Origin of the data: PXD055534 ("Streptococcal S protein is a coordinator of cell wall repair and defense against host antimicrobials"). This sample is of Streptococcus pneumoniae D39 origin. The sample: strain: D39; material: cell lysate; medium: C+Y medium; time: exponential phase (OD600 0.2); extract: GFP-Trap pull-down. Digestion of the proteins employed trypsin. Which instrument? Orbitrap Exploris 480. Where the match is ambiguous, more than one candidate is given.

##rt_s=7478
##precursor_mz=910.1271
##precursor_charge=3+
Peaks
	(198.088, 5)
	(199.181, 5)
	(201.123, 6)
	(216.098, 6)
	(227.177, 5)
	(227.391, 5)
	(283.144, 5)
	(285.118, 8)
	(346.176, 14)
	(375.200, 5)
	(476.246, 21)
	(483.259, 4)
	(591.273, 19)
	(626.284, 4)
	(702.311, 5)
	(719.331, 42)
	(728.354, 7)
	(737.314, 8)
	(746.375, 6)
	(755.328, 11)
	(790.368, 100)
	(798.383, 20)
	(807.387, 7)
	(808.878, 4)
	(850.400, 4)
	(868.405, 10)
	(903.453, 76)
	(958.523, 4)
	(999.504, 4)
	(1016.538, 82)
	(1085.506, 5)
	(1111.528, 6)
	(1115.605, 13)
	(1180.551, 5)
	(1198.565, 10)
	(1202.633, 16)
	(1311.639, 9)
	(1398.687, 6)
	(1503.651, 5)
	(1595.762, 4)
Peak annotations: 198.088 [internal SQ-H2O]; 199.181 [internal LI-CO]; 201.123 [b2+]; 216.098 [internal SQ]; 227.177 [internal LI]; 346.176 [b3-H2O+]; 375.200 [y3+]; 476.246 [y4+]; 591.273 [y5+]; 626.284 [b5+]; 702.311 [y6-NH3+]; 719.331 [y6+]; 737.314 [b6-H2O+]; 755.328 [b6+]; 790.368 [y7+]; 798.383 [b14-H2O++]; 807.387 [b14++]; 850.400 [b7-H2O+]; 868.405 [b7+]; 903.453 [y8+]; 999.504 [y9-NH3+]; 1016.538 [y9+]; 1111.528 [b9+]; 1115.605 [y10+]; 1180.551 [b10-H2O+]; 1198.565 [b10+]; 1202.633 [y11+]; 1311.639 [b11+]; 1398.687 [b12+]; 1595.762 [b14-H2O+]
Potential peptides: {"LSYFDEIKDSLSQSVLIAQDTAER": "high"}
Modified residues: none; Bonds covered: 17 of 23; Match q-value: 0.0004; From protein: Cell division protein DivIVA (divIVA, Q8CWP9); Protein positions: 57-80; Order not shown by the fragments: L1-S2, Y3-D5, K8-D9, A22-R24